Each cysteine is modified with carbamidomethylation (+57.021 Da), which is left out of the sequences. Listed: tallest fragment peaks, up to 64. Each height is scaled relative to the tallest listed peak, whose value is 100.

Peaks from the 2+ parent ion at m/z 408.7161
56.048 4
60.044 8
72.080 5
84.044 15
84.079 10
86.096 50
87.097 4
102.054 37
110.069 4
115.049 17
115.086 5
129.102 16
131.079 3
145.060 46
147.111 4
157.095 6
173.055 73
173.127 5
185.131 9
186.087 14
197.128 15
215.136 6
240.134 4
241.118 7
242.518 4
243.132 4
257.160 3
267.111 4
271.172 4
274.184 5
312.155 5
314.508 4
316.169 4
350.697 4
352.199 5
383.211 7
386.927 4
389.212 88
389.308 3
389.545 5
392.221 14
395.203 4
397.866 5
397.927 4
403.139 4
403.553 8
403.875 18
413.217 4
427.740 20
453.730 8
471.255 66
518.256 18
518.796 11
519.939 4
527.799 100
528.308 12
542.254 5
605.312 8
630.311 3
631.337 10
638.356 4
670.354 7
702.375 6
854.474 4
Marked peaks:
274.184 y2
389.212 y3
518.256 y4
631.337 y5
316.169 y5²⁺
702.375 y6
115.049 b1
186.087 b2
257.160 y2-NH3
271.172 a3
72.080 immonium V
84.044 immonium E-H2O
86.096 immonium L/I
102.054 immonium E
Peptide: (carb)-AAIEDVR
Probability: 85%
Precursor error: +4.8 ppm
Explained intensity: 32%
Neutral mass: 815.418 Da
Residues the ladder does not order: V6-R7

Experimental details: Biological source: Haloferax mediterranei ATCC 33500. Protease used: trypsin. Fragmentation was done with CID.